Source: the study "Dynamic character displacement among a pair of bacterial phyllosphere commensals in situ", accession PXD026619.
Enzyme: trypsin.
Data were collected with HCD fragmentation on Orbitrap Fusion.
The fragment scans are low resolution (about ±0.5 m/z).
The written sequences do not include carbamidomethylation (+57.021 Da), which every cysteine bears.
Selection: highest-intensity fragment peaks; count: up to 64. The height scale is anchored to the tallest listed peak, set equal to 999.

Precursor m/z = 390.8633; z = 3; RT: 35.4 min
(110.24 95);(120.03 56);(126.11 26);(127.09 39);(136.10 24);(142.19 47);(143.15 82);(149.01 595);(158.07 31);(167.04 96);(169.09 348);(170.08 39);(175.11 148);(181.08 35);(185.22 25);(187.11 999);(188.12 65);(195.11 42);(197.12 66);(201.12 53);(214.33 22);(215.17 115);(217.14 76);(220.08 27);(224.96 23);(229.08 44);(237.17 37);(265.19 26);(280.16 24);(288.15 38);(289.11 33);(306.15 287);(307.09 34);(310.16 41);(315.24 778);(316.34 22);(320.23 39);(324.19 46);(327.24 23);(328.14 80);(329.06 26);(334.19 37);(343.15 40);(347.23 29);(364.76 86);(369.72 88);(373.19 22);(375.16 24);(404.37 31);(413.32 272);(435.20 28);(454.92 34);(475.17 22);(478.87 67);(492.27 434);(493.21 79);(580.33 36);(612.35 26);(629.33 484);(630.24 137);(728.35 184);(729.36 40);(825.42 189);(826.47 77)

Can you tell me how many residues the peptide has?
10 residues in total.

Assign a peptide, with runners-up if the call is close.
- TLMPVHGEMR 0.99

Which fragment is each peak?
187.11 (a2), 315.24 (y5++), 629.33 (y5), 492.27 (y4), 306.15 (y2), 413.32 (y7++), 825.42 (y7), 728.35 (y6), 175.11 (y1), 630.24 (y5 iso1), 215.17 (b2), 110.24 (imm H), 364.76 (y6++), 328.14 (b3-H2O), 493.21 (y4 iso1), 826.47 (y7 iso1), 478.87 (y8++), 197.12 (b2-H2O), 729.36 (y6 iso1), 288.15 (y2-H2O), 158.07 (y1-NH3), 435.20 (y3), 475.17 (y4-NH3)

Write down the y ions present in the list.
y1, y2, y3, y4, y5, y6, y7 and y8.